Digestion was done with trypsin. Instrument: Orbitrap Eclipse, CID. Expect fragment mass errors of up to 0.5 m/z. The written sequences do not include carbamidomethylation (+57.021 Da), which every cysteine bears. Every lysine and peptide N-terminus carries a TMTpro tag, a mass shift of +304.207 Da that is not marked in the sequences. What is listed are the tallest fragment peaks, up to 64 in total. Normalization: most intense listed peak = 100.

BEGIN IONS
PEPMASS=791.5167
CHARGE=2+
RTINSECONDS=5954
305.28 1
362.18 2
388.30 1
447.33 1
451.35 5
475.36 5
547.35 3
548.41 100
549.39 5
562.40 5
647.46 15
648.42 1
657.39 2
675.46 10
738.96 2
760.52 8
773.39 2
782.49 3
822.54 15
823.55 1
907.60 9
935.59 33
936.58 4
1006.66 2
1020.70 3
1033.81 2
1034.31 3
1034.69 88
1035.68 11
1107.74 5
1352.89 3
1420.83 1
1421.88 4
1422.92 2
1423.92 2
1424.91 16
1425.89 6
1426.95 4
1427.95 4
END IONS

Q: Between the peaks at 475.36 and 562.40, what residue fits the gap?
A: Between the peaks lies a gap of 87.04, matching serine (S), for which the residue mass is 87.03.

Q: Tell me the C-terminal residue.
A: The residue is lysine (K).

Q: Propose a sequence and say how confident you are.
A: GLSLFLVPK (99%)

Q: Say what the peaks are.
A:
* 362.18 = b1
* 447.33 = a2
* 451.35 = y1
* 475.36 = b2
* 548.41 = y2
* 549.39 = y2+i
* 562.40 = b3
* 647.46 = y3
* 648.42 = y3+i
* 675.46 = b4
* 760.52 = y4
* 782.49 = prec-18^2
* 822.54 = b5
* 823.55 = b5+i
* 907.60 = y5
* 935.59 = b6
* 936.58 = b6+i
* 1020.70 = y6
* 1034.69 = b7
* 1035.68 = b7+i
* 1107.74 = y7

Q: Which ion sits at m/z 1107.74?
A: m/z 1107.74 is due to y7, that is, the last 7 residues (SLFLVPK), charge 1+.

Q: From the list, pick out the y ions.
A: y1, y2, y3, y4, y5, y6 and y7.

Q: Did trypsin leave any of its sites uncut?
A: Zero.

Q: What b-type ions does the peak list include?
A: b1, b2, b3, b4, b5, b6 and b7.